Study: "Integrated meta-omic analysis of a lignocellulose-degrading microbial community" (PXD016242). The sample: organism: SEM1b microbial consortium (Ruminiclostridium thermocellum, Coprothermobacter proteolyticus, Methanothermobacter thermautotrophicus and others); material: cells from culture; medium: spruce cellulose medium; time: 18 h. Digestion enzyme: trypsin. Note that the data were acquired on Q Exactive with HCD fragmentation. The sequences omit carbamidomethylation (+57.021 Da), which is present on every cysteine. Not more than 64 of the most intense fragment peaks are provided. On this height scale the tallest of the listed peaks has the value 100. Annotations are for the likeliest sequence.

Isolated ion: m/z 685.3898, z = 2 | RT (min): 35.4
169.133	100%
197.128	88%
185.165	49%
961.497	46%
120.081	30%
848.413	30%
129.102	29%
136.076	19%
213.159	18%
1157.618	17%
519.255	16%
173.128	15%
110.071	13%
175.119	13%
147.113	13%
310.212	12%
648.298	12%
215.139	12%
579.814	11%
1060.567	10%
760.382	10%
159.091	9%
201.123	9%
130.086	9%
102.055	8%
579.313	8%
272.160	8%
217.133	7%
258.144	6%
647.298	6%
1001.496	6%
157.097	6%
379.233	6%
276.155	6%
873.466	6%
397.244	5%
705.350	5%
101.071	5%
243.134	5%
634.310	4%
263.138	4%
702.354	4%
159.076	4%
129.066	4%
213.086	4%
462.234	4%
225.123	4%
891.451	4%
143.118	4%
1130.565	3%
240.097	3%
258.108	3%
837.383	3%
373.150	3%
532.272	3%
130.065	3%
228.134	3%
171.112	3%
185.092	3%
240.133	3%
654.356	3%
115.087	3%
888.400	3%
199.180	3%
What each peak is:
147.113,y1
276.155,y2
462.234,y3
519.255,y4
648.298,y5
848.413,y7
961.497,y8
1060.567,y9
1157.618,y10
579.313,y10++
213.159,b2
310.212,b3
129.102,y1-H2O
130.086,y1-NH3
258.144,y2-H2O
185.165,a2
373.150,int EGW
397.244,int PVIS
102.055,Imm-E
159.091,Imm-W
579.814,y10++ isotope
Assignment: IVPVISIEGWEK (99%)
Modified residues: none | Calculated monoisotopic mass: 1368.7653 Da | Explained intensity: 42% | Source protein: Fe-S oxidoreductase (COPRO5265_1239, B5Y9U8) | Neutral mass: 1368.765 Da | Termini: one end was not made by the enzyme | Residues whose order the peaks leave open: I1-V2, S6-I7